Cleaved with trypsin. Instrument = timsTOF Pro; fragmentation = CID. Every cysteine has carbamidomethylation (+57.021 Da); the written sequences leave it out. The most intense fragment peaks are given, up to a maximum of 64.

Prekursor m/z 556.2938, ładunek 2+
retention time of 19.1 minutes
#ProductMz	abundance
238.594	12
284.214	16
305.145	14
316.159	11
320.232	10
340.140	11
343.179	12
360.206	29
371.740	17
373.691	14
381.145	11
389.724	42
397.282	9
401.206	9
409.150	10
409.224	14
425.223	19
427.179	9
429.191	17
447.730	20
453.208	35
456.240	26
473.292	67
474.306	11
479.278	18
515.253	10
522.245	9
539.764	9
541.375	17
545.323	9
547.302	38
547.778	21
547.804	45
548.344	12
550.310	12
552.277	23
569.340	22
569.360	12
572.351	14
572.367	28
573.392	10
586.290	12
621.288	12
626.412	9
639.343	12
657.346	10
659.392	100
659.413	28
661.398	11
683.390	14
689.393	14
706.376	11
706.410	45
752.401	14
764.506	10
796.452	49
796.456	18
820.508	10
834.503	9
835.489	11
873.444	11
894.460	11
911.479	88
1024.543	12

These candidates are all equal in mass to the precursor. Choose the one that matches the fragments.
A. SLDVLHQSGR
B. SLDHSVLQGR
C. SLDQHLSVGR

Answer: B

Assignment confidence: almost certain, 99%
What each peak is: y3 (360.206); y4 (473.292); y5 (572.351); y6 (659.392); y7 (796.452); y8 (911.479); y8++ (456.240); y9 (1024.543); b3 (316.159); b4 (453.208); b7 (752.401); y3-NH3 (343.179); y7-H2O++ (389.724); y8-NH3 (894.460); y8-NH3++ (447.730); b5-H2O (522.245); b6-H2O (621.288); parent-H2O++ (547.302); parent-NH3++ (547.778); parent-H2O++ iso1 (547.804)